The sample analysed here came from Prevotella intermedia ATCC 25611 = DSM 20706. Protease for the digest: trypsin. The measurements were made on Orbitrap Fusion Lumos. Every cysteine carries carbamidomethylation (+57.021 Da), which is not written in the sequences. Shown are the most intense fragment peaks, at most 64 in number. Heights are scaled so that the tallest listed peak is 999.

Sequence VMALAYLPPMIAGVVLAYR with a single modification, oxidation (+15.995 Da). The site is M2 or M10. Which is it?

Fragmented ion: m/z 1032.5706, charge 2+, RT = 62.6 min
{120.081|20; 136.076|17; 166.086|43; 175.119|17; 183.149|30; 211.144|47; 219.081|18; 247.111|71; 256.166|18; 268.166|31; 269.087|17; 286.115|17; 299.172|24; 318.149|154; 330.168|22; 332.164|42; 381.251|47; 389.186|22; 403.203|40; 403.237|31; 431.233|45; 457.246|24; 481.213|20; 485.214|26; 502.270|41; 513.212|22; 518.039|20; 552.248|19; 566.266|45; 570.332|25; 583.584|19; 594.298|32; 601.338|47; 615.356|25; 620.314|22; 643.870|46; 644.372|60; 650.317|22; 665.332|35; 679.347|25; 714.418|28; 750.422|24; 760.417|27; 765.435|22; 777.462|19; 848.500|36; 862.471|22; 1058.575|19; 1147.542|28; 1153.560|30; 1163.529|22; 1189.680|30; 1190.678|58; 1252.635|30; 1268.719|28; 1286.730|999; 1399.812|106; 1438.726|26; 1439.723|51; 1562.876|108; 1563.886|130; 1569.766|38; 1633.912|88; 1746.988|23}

Assigned site M2: VM(+15.99)ALAYLPPMIAGVVLAYR. Ion evidence (b3 at 318.149, y12 at 1286.730 and y14 at 1562.876) fits M2, not M10.

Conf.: very strong
Marked peaks: y1 +R = 175.119, y7 = 777.462, y8 +A = 848.500, y11 +PMI = 1189.680, y12 +P = 1286.730, y12^2 = 643.870, y13 +L = 1399.812, y14 +Y = 1562.876, y15 +A = 1633.912, y16 +L = 1746.988, b2 +VM(+15.99) = 247.111, b3 +A = 318.149, b4 +L = 431.233, b5 +A = 502.270, b6 +Y = 665.332, b6-CH4SO = 601.338, b7-CH4SO = 714.418, a4 = 403.237, internal LP-CO = 183.149, internal LP = 211.144, internal M(+15.99)A = 219.081, internal ALA = 256.166, internal M(+15.99)AL = 332.164, internal M(+15.99)ALA = 403.203, Y immonium = 136.076, y12^2 13C = 644.372, y14 13C = 1563.886